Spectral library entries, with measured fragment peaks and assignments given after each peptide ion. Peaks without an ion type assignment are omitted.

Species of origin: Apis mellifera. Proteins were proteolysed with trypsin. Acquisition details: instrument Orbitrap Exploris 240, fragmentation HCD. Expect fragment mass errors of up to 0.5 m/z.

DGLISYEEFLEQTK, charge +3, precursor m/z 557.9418
#1 136.1[100.0] <imm(Y)>
#2 147.2[34.5] <y1>
#3 173.2[88.8] <b2>
#4 248.2[34.2] <y2>
#5 253.2[42.3] <y4^2>
#6 258.2[25.1] <a3>
#7 286.2[55.2] <b3>
#8 358.3[23.6] <y3-H2O>
#9 359.2[28.9] <y3-NH3>
#10 376.3[26.5] <y3>
#11 505.3[56.3] <y4>
#12 618.4[47.4] <y5>
#13 765.5[36.7] <y6>
Chance of being right: 0.99